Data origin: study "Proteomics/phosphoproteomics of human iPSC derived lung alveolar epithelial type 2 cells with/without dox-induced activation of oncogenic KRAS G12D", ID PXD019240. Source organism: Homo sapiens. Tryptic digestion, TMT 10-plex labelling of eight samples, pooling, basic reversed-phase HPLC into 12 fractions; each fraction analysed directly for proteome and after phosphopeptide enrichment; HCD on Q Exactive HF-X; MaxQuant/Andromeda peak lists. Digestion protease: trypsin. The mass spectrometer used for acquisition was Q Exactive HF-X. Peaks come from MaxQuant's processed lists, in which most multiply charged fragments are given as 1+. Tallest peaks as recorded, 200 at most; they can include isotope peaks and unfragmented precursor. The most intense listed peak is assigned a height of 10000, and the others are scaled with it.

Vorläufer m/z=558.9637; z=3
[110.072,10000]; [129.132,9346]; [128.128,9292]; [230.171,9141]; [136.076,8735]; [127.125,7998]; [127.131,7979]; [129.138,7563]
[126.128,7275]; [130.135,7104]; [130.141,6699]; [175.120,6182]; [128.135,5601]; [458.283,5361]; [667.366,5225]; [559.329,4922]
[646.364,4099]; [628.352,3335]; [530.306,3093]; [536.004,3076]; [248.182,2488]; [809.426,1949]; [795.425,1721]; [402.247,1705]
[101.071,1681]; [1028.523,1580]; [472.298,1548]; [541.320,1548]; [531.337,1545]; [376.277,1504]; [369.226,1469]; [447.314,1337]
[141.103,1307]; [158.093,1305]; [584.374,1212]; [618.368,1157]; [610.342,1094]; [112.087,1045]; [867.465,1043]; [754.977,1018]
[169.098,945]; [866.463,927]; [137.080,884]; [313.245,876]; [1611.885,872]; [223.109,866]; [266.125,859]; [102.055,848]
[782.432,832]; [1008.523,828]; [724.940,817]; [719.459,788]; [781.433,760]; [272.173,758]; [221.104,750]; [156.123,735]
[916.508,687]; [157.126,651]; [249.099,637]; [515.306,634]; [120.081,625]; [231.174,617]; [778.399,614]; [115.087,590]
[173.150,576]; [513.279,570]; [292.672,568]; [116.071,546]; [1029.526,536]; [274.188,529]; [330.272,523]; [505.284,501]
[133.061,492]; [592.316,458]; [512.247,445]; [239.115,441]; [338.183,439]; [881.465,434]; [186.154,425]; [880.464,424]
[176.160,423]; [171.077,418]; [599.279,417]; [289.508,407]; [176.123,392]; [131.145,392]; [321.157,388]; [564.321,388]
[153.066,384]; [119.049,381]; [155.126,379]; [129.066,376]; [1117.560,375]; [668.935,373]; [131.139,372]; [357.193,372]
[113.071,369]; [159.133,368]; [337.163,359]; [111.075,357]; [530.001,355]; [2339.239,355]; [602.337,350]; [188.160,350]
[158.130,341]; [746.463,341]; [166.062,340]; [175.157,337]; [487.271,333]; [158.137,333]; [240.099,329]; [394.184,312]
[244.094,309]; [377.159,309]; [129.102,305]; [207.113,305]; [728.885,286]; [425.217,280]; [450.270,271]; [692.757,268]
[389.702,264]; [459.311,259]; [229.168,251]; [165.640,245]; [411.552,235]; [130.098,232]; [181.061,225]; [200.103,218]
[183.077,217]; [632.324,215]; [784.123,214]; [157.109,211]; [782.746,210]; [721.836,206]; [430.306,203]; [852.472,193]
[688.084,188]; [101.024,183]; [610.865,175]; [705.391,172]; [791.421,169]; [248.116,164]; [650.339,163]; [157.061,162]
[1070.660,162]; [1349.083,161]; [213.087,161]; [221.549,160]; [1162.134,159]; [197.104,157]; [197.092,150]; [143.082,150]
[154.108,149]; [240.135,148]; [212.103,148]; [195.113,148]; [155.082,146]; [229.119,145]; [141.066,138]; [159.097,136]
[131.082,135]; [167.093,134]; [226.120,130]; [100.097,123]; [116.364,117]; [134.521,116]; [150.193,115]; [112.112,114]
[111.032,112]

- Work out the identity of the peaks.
  imm. Q at 101.071 | imm. H at 110.072 | imm. H isotope at 111.075 | imm. R-NH3 at 112.087 | tag reporter at 126.128 | tag reporter at 127.125 | tag reporter at 127.131 | tag reporter at 128.128 | tag reporter at 128.135 | tag reporter at 129.132 | tag reporter at 129.138 | tag reporter at 130.135 | tag reporter at 130.141 | tag reporter at 131.139 | tag reporter at 131.145 | imm. Y at 136.076 | imm. Y isotope at 137.080 | y1-H2O at 157.109 | y1-NH3 at 158.093 | y1-NH3 isotope at 159.097 | y1 at 175.120 | y1 isotope at 176.123 | int(AQ) at 200.103 | cleaved tag at 230.171 | cleaved tag isotope at 231.174 | int(QH) at 266.125 | y2 at 274.188 | int(AQH) at 337.163 | y6-NH3 2+ at 389.702 | int(QHQ) at 394.184 | y3 at 402.247 | y7-NH3 2+ at 425.217 | b1 at 458.283 | y4-NH3 at 513.279 | y4 at 530.306 | a2 at 531.337 | b2-H2O at 541.320 | a3 at 618.368 | b3-H2O at 628.352 | b3 at 646.364 | y5-NH3 at 650.339 | y5 at 667.366 | y6-NH3 at 778.399 | a4 at 781.433 | b4-H2O at 791.421 | y6 at 795.425 | b4 at 809.426 | a5 at 852.472 | y7 at 866.463 | b5 at 880.464 | b5 isotope at 881.465 | b6 at 1008.523

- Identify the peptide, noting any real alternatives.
  [TMT6plex]-K[Succinyl]TSYAQHQQVR (0.90)

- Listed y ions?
  y1, y2, y3, y4, y5, y6 and y7.

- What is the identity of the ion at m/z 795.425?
  For m/z 795.425, the assignment is y6: the last 6 residues (QHQQVR), charge 1+.

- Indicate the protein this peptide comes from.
  Small ribosomal subunit protein eS1 (RPS3A, P61247), residues 152 to 162.